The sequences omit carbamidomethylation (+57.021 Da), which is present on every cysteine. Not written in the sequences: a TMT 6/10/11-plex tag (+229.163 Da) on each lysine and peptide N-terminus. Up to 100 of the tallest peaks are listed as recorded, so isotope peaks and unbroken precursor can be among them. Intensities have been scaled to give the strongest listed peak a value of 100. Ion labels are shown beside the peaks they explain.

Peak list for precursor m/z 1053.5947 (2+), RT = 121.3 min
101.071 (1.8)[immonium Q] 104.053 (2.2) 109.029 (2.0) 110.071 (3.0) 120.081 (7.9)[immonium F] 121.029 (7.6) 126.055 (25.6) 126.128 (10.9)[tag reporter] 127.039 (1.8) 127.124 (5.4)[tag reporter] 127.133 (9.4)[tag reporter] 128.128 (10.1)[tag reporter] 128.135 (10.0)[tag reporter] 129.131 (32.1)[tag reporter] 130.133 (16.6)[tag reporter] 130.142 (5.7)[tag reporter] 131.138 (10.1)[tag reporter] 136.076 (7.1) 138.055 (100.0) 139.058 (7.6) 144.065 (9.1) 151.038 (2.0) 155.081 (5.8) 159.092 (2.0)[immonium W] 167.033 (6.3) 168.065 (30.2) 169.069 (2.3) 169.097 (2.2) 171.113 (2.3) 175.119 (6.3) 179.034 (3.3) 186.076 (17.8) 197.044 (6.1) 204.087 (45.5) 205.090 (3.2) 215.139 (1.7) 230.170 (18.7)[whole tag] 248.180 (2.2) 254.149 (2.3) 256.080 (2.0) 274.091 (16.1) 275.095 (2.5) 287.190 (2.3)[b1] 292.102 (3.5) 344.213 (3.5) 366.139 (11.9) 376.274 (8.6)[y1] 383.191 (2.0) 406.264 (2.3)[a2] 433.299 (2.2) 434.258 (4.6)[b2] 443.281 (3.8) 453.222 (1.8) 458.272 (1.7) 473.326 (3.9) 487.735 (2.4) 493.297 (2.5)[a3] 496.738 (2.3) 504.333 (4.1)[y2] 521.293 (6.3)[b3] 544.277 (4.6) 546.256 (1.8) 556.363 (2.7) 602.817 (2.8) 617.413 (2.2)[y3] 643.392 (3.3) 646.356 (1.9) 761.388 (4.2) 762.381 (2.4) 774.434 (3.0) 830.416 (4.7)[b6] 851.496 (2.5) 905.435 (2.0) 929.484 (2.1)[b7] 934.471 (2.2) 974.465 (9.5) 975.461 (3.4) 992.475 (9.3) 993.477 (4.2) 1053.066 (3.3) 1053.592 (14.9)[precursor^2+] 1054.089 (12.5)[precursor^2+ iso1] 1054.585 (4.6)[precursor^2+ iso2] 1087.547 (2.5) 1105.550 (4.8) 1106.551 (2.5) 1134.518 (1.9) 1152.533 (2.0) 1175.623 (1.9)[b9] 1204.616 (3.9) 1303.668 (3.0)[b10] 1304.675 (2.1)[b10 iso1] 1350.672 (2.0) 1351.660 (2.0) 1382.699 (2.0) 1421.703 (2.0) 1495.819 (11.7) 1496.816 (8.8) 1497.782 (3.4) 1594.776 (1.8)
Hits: {"GFSPPDVFVQWLQK": "90%"}
PTMs: only the fixed ones
Chemical formula: C96[13C]8H154N20[15N]2O24
Bonds covered: 10 of 13
Measured neutral mass: 2105.175 Da

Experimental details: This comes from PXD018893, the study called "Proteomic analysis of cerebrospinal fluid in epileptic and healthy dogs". Sample species: Canis lupus familiaris. Cerebrospinal fluid proteomes of healthy dogs, dogs with idiopathic epilepsy with or without antiepileptic medication, and dogs with seizures due to structural brain abnormalities were compared. Individual samples were TMT-labelled and multiplexed with a pooled internal standard. Experimental condition: material: cerebrospinal fluid. Peptides were generated by digestion with trypsin. Instrument for these spectra: Q Exactive Plus.